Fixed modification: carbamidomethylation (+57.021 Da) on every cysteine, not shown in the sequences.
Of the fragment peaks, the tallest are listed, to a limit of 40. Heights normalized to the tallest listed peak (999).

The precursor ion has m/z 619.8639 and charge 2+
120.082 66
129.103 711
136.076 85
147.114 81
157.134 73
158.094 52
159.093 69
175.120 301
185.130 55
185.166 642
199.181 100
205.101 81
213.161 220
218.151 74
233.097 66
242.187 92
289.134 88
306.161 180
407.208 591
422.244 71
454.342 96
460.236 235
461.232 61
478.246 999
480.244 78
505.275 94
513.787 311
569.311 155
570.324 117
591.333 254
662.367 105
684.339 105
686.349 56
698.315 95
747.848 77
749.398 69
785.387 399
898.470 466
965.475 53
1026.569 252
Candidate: VLKLTDFGFAK, 0.99
Mods: none
Intensity explained: 51%
Cleavages seen: 9 of 10
Measured neutral mass: 1237.713 Da
Residues the ladder does not order: G8-F9
Marked peaks: 120.082 (immonium F), 129.103 (y1-H2O), 147.114 (y1), 185.166 (a2), 213.161 (b2), 218.151 (y2), 242.187 (internal LK), 422.244 (y4), 454.342 (b4), 505.275 (y9-NH3^2+), 513.787 (y9^2+), 569.311 (y5), 570.324 (y10^2+), 684.339 (y6), 785.387 (y7), 898.470 (y8), 1026.569 (y9)

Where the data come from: Sampled organism(s): Homo sapiens. The method of fragmentation was HCD.